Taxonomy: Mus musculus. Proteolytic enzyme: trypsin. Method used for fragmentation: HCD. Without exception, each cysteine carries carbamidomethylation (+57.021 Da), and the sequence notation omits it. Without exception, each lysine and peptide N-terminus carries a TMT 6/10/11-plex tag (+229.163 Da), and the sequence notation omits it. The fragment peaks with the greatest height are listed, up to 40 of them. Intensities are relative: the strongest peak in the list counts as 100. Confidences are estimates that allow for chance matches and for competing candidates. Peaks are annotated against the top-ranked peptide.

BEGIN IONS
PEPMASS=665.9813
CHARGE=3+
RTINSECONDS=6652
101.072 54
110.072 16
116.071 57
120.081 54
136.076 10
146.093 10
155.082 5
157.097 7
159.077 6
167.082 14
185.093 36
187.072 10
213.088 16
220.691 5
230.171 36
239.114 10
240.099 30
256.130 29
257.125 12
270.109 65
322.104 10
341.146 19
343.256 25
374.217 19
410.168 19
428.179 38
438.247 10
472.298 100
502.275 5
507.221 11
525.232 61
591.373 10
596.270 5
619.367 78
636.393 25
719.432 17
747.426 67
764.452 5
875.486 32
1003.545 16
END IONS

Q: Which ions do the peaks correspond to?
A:
- Imm-Q, 101.072
- y1, 116.071
- Imm-F, 120.081
- PG internal, 155.082
- GE-CO internal, 159.077
- y2-H3PO4, 185.093
- GE internal, 187.072
- intact tag, 230.171
- y3-H3PO4, 256.130
- QQ internal, 257.125
- PGD internal, 270.109
- APGD internal, 341.146
- b1, 343.256
- y5-H3PO4, 428.179
- b2, 472.298
- y6-H3PO4, 525.232
- a3, 591.373
- y7-H3PO4, 596.270
- b3, 619.367
- a4, 719.432
- b4, 747.426
- b5, 875.486
- b6, 1003.545

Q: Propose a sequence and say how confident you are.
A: LEFQQQLGEAPGDAS[Phospho]P (near certain)